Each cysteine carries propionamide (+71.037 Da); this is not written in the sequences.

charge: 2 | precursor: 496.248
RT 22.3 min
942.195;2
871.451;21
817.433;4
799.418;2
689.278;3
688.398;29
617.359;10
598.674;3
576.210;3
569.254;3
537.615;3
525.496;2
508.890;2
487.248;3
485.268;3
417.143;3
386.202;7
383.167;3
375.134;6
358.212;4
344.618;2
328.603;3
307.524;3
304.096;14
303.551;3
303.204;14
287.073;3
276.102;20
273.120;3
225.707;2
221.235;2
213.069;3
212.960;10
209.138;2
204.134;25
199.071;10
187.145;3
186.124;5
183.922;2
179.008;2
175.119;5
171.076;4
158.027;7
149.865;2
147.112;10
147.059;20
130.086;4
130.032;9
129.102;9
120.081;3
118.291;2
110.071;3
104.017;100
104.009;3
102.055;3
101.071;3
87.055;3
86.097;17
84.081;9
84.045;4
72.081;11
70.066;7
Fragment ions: y1 147.112, y2 204.134, y3 303.204, y6 617.359, y7 688.398, y8 817.433, b2 304.096, b3 375.134, b5 576.210, y1-H2O 129.102, y1-NH3 130.086, y2-H2O 186.124, y8-H2O 799.418, a1 147.059, a2 276.102, prec-H2O²⁺ 487.248, internal ASN 273.120, internal ASNI 386.202, imm V 72.081, imm E-H2O 84.045, imm K-NH3 84.081, imm L/I 86.097, imm N 87.055, imm E 102.055
Suggested sequence: CEASNIVGK, probability 99%
PTMs: only the fixed ones
Chemical formula: C40H70N12O15S
Bond coverage: 7 of 8
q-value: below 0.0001
Stretches of unproven order: S4-N5

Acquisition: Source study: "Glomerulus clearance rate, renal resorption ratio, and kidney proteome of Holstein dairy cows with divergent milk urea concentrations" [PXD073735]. Species: Bos taurus. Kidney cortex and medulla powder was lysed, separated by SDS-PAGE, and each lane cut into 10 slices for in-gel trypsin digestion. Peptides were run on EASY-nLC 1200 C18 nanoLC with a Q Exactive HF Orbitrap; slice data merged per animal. The proteins had been digested by trypsin. The instrument used was Q Exactive HF.